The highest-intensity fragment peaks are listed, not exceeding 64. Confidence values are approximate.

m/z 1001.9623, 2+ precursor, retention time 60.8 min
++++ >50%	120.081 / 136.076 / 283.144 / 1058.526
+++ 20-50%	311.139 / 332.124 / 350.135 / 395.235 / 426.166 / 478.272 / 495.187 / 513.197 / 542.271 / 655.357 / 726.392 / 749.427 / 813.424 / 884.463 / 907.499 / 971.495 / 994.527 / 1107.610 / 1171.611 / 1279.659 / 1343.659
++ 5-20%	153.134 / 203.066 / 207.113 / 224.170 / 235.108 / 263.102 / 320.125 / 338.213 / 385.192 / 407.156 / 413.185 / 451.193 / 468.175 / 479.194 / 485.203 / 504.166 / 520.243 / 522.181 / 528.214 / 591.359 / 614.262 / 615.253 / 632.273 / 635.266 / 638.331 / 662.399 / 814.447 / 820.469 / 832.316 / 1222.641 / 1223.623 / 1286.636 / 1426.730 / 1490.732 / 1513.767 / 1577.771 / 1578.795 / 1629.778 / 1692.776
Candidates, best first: {"YFDSFGDLSSASAIM(+15.99)GNAK(+6.02)": "confident, 99%"}
Mods: oxidation on M15 and a heavy SILAC label on K19
Molecular formula: C81[13C]6H129N21O31S
Monoisotopic mass: 2001.9085 Da
Precursor mass error: +0.8 ppm
Matched intensity: 90%
Residues the ladder does not order: Y1-F2
Annotation:
mz,ion
120.081,imm. F
136.076,imm. Y
153.134,y1+
203.066,int(DS)
207.113,int(SF-CO)
224.170,y2+
235.108,int(SF)
263.102,int(FD)
283.144,a2+
311.139,b2+
320.125,int(FGD)
332.124,int(FDS-H2O)
338.213,y3+
350.135,int(FDS)
395.235,y4+
407.156,int(DSFG)
426.166,b3+
478.272,y5-CH4SO+
485.203,a4+
495.187,b4-H2O+
513.197,b4+
542.271,y5+
591.359,y6-CH4SO+
638.331,y6-NH3+
655.357,y6+
662.399,y7-CH4SO+
726.392,y7+
749.427,y8-CH4SO+
813.424,y8+
820.469,y9-CH4SO+
832.316,b7+
884.463,y9+
907.499,y10-CH4SO+
971.495,y10+
994.527,y11-CH4SO+
1058.526,y11+
1107.610,y12-CH4SO+
1171.611,y12+
1222.641,y13-CH4SO+
1279.659,y14-CH4SO+
1286.636,y13+
1343.659,y14+
1426.730,y15-CH4SO+
1490.732,y15+
1513.767,y16-CH4SO+
1577.771,y16+
1692.776,y17+

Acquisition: Sample from Mus musculus. The study asks how the mitochondrial enzyme ACSF3 drives daily rhythms of protein lysine malonylation and hepatic metabolism. Livers from control shRNA and Acsf3 knockdown mice were collected around the clock, spiked with a common heavy SILAC liver reference, and malonylated peptides were enriched and quantified. The sample: material: liver; genotype: Acsf3 knockdown (sh-Acsf3); time: 21 hour; extract: anti-malonyl-lysine antibody enrichment; spike-in: heavy SILAC liver reference mix. The digestion used trypsin. Note that the data were acquired on Orbitrap Exploris 480 with HCD fragmentation.